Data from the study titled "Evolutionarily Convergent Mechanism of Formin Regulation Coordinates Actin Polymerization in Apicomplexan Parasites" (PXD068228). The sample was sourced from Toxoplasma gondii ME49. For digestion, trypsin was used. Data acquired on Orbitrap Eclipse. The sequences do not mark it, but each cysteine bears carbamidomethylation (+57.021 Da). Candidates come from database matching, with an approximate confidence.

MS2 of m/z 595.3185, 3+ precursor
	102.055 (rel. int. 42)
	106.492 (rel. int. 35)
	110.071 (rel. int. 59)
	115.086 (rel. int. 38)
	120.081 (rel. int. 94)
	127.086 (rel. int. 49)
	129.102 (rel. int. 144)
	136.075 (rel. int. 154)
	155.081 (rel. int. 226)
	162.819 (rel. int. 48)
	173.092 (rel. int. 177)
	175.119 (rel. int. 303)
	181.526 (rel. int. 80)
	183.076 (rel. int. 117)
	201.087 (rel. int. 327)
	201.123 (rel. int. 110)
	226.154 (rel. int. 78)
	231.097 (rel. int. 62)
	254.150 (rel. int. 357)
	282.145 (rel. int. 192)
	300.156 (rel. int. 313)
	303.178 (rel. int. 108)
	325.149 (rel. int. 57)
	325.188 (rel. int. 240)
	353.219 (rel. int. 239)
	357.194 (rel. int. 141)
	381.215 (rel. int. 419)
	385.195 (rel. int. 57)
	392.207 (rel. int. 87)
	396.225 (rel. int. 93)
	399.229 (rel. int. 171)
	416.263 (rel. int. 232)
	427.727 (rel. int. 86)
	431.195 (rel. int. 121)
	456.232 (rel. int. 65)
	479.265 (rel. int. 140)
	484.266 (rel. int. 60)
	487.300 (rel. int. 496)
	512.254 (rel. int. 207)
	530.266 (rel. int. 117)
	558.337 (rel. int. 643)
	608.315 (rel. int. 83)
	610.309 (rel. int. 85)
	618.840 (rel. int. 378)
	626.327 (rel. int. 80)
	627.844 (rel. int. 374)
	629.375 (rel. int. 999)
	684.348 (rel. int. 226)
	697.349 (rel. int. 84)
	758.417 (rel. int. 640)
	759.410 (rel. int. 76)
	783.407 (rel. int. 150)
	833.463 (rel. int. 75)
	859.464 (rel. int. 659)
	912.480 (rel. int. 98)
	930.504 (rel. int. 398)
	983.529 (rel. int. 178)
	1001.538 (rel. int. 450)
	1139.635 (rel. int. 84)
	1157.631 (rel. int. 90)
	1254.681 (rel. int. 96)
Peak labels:
* 175.119 = y1
* 303.178 = y2
* 416.263 = y3
* 487.300 = y4
* 558.337 = y5
* 629.375 = y6
* 758.417 = y7
* 859.464 = y8
* 930.504 = y9
* 1001.538 = y10
* 1157.631 = y12
* 1254.681 = y13
* 627.844 = y13^2+
* 201.087 = b2
* 300.156 = b3
* 399.229 = b4
* 530.266 = b5
* 684.348 = b7
* 783.407 = b8
* 983.529 = y10-18
* 618.840 = y13-18^2+
* 183.076 = b2-18
* 282.145 = b3-18
* 381.215 = b4-18
* 512.254 = b5-18
* 102.055 = a1
* 173.092 = a2
* 127.086 = internal PG-28
* 155.081 = internal PG
* 231.097 = internal TE
* 254.150 = internal PGV
* 325.188 = internal PGVA
* 385.195 = internal VMPG
* 396.225 = internal PGVAA
Peptide call: EAVVMPGVAATEAAALQR (near certain, 99%)
Molecular formula: C76H130N22O25S
Monoisotopic mass: 1782.9298 Da
Precursor error: +2.2 ppm
Intensity explained: 79%
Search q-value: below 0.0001
Taxon: Toxoplasma gondii
Observed mass: 1782.934 Da
Order taken from the database: E1-A2